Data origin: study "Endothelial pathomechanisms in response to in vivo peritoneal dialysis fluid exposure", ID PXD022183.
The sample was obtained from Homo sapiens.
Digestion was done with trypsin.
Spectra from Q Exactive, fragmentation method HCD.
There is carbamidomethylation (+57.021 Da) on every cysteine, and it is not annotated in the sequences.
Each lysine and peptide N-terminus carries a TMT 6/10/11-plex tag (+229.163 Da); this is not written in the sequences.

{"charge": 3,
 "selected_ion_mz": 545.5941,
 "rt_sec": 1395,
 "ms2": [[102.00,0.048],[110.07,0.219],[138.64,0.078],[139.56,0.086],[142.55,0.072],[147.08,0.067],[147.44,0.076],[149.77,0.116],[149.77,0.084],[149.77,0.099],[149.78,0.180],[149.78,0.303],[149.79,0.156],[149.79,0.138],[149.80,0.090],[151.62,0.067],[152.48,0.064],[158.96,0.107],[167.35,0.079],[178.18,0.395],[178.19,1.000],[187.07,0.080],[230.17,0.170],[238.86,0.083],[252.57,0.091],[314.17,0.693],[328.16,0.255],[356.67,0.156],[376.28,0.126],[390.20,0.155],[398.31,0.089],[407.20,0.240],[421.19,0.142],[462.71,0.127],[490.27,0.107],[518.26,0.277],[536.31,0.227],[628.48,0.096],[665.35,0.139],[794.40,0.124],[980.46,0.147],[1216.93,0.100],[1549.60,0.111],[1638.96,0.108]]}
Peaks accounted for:
m/z 518.26: b2
m/z 328.16: b3 2+
m/z 536.31: y2
m/z 110.07: imm(H)
m/z 230.17: whole tag
m/z 356.67: b4 2+
m/z 390.20: b1
m/z 980.46: y6
m/z 421.19: b5 2+
m/z 665.35: y3
m/z 376.28: y1
m/z 794.40: y4
m/z 490.27: a2
Proposed sequence: CQHGEEECK, probability 0.99
Monoisotopic mass: 1633.7594 Da
Error: +0.6 ppm
Explained intensity: 30%
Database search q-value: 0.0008
Protein: Gamma-interferon-inducible lysosomal thiol reductase (IFI30, P13284)
Position in protein: 117-125
Protein's organism: Homo sapiens
Measured neutral mass: 1633.760 Da
Stretches of unproven order: none